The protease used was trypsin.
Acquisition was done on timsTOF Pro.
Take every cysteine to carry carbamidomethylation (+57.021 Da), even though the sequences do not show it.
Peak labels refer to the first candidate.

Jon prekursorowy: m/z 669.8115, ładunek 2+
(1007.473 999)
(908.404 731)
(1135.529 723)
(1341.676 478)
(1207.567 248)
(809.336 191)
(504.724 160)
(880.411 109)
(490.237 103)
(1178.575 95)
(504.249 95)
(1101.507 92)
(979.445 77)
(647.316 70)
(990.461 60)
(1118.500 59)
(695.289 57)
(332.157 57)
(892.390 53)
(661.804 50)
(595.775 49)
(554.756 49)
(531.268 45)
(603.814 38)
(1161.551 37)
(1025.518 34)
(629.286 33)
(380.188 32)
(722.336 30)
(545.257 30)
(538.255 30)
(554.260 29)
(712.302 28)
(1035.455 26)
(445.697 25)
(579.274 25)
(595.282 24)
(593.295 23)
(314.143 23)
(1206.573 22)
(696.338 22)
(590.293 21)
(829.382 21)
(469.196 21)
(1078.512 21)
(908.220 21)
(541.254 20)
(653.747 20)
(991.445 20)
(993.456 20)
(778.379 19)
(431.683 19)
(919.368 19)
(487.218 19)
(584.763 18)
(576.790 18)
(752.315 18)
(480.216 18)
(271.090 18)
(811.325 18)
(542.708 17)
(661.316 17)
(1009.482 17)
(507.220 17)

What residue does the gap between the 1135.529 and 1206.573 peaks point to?
The gap equals 71.044 and corresponds to alanine (A), which has a residue mass of 71.037.

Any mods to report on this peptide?
Modifications to report: none.

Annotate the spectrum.
314.143 y3-H2O, 332.157 y3, 380.188 int. EIH, 445.697 b8-H2O 2+, 480.216 int. HENV, 504.249 b9 2+, 576.790 y10 2+, 595.282 b11-NH3 2+, 661.316 prec-NH3 2+, 695.289 b6, 809.336 b7, 880.411 a8, 908.404 b8, 990.461 b9-NH3, 1007.473 b9, 1118.500 b10-NH3, 1135.529 b10, 1178.575 a11, 1206.573 b11

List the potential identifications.
GEEIHENVVQAN
Assignment confidence: 99%

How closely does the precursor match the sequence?
The error is -9.5 ppm relative to the theoretical m/z of 669.8179.

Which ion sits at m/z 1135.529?
The peak at m/z 1135.529 is b10: the first 10 residues (GEEIHENVVQ), charge 1+.